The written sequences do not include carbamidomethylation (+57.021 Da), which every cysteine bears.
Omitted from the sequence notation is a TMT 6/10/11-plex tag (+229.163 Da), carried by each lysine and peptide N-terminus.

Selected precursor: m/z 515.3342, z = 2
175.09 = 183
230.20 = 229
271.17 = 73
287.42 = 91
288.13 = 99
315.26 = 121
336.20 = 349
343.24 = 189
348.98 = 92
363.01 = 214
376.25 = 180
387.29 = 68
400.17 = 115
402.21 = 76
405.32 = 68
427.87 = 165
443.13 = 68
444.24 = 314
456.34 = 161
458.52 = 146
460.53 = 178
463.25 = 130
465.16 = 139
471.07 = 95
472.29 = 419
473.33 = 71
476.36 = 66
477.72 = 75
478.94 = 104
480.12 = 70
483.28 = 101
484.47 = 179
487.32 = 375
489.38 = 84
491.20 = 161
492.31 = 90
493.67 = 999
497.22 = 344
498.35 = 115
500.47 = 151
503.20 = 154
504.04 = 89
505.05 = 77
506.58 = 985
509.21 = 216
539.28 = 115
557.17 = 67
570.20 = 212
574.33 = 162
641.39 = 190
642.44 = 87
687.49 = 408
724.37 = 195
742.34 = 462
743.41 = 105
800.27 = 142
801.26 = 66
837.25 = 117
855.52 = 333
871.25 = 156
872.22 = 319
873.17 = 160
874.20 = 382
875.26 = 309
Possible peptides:
* ILNATLR | 0.60
* LINATLR | 0.40
Leucine and isoleucine cannot be told apart here.
Ions assigned (top candidate):
506.58 → precursor-H2O++
742.34 → b5+
687.49 → y6+
855.52 → b6+
570.20 → b3+
724.37 → b5-H2O+
641.39 → b4+
343.24 → b1+
175.09 → y1+
574.33 → y5+
456.34 → b2+
315.26 → a1+
743.41 → b5+ isotope
288.13 → y2+
642.44 → b4+ isotope
271.17 → y2-NH3+
443.13 → y4-NH3+
557.17 → y5-NH3+

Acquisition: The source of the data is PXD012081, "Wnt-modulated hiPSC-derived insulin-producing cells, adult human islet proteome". The biological material was derived from Homo sapiens. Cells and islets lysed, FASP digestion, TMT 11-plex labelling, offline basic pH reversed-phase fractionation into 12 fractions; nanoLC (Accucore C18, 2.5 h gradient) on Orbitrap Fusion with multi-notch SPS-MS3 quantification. Protein cleavage by trypsin. The measurements used Orbitrap Fusion as the mass spectrometer and CID for fragmentation. The fragment scans are low resolution (about ±0.5 m/z).